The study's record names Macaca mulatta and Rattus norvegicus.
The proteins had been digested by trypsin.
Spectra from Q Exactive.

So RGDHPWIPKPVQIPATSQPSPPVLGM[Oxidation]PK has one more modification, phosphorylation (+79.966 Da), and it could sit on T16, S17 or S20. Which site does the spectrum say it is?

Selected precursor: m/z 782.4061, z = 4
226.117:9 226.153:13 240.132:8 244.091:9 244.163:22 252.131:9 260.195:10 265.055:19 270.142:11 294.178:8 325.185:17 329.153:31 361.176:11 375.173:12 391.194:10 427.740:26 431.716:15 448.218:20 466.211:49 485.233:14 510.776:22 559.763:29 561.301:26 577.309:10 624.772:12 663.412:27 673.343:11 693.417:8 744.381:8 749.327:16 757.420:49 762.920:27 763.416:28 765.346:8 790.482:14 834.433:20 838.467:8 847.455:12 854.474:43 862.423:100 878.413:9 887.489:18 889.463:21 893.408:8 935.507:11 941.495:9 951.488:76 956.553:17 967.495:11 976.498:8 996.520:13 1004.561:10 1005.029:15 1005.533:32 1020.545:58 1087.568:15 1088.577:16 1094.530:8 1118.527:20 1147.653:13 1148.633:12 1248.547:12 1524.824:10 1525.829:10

Site: S20. Peptide: RGDHPWIPKPVQIPATSQPS[Phospho]PPVLGM[Oxidation]PK. The ions y10++ at 559.763, b18++ at 1005.029 and y10 at 1118.527 fit S20 and not S17. Localization to S20 is in line with y10++ at 559.763, b18++ at 1005.029 and y10 at 1118.527; localization to T16 is not.

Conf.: almost certain, 99%
Labelled peaks: 244.16 is y2, 391.19 is y3, 448.22 is y4, 561.30 is y5, 757.42 is y7, 854.47 is y8, 427.74 is y8++, 1118.53 is y10, 559.76 is y10++, 329.15 is b3, 466.21 is b4, 375.17 is b6++, 862.42 is b7, 431.72 is b7++, 1087.57 is b9, 1524.82 is b13, 762.92 is b13++, 1005.03 is b18++, 226.15 is y2-H2O, 693.42 is y7-CH4SO, 1020.55 is y10-H3PO4, 510.78 is y10-H3PO4++, 996.52 is b18-NH3++, 834.43 is a7, 226.12 is int(QP), 252.13 is int(PAT-H2O), 265.06 is int(PS[Phospho]), 270.14 is int(PAT), 294.18 is int(PPV), 325.19 is int(PVQ), 485.23 is int(PATSQ), 663.41 is int(PKPVQI), 763.42 is b13++ M+1, 1005.53 is b18++ M+1, 1088.58 is b9 M+1, 1525.83 is b13 M+1